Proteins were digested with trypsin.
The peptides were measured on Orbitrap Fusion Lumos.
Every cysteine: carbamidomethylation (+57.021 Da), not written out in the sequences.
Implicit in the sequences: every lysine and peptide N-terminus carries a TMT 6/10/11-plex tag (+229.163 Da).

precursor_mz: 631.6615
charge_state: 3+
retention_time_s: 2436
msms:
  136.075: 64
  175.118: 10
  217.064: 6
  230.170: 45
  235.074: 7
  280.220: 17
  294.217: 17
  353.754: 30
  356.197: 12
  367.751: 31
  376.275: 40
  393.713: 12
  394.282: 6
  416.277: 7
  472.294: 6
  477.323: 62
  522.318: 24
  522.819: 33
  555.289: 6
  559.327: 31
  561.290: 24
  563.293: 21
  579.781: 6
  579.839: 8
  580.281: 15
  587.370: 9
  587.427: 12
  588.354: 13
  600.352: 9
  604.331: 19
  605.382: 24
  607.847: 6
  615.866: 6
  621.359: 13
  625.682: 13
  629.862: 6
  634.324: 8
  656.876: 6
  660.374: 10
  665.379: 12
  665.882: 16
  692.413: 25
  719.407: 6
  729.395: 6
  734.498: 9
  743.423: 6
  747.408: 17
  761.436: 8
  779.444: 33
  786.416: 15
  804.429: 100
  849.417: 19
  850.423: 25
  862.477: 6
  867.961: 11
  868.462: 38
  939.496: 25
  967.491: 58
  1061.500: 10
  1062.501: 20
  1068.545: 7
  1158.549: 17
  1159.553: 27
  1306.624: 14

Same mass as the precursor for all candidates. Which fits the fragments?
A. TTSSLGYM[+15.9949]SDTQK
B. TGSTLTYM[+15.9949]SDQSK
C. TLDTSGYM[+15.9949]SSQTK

It is C, TLDTSGYM[+15.9949]SSQTK. Matched b and y ions per candidate: 4 for A, 1 for B and 10 for C.

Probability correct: 99%
What each peak is: imm. Y = 136.075; M[+15.9949]S-H2O internal = 217.064; cleaved tag = 230.170; M[+15.9949]S internal = 235.074; y1 = 376.275; y2 = 477.323; b3 = 559.327; y3-H2O = 587.370; y3-NH3 = 588.354; y3 = 605.382; b4 = 660.374; y4 = 692.413; b5-H2O = 729.395; b5 = 747.408; y5-H2O = 761.436; y5 = 779.444; b6-H2O = 786.416; b6 = 804.429; y6-CH4SO = 862.477; a7 = 939.496; b7 = 967.491